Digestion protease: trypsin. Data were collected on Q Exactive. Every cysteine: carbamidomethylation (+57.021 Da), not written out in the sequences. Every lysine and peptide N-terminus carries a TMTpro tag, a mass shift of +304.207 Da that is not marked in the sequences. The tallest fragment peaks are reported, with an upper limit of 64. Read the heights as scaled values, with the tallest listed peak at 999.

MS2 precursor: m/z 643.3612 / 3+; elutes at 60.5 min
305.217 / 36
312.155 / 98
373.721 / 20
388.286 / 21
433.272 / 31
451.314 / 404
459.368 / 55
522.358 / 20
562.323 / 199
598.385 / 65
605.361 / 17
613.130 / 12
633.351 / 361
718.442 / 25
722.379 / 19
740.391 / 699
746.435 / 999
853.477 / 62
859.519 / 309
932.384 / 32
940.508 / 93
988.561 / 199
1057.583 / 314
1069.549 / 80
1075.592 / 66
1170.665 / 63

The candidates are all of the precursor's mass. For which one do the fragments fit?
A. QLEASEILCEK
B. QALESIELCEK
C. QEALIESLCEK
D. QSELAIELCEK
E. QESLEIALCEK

Candidate C, QEALIESLCEK. Ion matches (b and y): 6 for A, 6 for B, 11 for C, 5 for D and 6 for E.

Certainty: 99%
Ions assigned: b1 433.27, y1 451.31, a3 605.36, b3 633.35, a4 718.44, y3-H2O 722.38, y3 740.39, b4 746.44, y4 853.48, b5 859.52, y5 940.51, b6 988.56, b7-H2O 1057.58, y6 1069.55, b7 1075.59, b8-H2O 1170.67